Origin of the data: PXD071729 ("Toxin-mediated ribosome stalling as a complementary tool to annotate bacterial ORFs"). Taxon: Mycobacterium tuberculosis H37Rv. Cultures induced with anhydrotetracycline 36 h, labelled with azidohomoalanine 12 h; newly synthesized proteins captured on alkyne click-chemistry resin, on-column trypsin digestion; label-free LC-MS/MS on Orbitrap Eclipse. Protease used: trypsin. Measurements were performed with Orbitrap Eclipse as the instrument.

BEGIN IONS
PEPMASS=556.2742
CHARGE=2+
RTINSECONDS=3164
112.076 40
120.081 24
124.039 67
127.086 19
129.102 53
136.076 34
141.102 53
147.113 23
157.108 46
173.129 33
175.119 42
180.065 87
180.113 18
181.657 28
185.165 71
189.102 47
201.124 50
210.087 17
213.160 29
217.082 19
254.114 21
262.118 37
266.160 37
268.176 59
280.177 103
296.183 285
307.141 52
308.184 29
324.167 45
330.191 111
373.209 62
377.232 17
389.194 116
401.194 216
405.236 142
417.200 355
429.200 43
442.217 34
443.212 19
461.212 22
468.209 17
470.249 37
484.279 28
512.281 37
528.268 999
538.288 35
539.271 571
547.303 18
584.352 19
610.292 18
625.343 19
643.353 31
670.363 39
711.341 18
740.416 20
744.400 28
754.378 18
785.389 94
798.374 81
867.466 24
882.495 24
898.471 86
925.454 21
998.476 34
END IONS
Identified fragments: 157.108 y1-18; 175.119 y1; 217.082 a2; 625.343 y5; 754.378 y6; 867.466 y7
Interpretation: DELEDVVHR - probable, 90%
Modifications: none
Elemental formula: C46H74N14O18
Monoisotopic mass: 1110.5306 Da
Error: +3.0 ppm
Matched intensity: 3%
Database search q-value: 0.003
Stretches of unproven order: D1-E2, D5-H8